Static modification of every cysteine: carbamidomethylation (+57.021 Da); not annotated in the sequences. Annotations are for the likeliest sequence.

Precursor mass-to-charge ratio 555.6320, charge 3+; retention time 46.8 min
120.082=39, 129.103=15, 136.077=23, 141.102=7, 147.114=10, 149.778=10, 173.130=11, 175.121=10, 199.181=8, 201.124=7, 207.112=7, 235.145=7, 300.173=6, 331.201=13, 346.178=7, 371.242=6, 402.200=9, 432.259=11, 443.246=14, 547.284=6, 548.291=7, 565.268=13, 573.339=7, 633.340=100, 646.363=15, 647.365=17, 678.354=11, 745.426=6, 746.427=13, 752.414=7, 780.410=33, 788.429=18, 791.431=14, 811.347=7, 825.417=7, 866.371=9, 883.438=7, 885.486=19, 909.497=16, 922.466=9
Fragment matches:
immonium F	120.082
y1-H2O	129.103
y1	147.114
y3	331.201
b3	371.242
y8++	443.246
y5	573.339
b5	633.340
a6	752.414
b6	780.410
y7	788.429
y8	885.486
Best hit: RLTFDFPSQNKPSK
Conf.: almost certain
Monoisotopic mass: 1663.8682 Da
Precursor mass error: +3.6 ppm
Intensity explained: 50%
Cleavages seen: 7 of 13
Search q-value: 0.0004
Neutral mass: 1663.874 Da

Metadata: Protease for the digest: trypsin. Instrument: Orbitrap Fusion Lumos; fragmentation: HCD.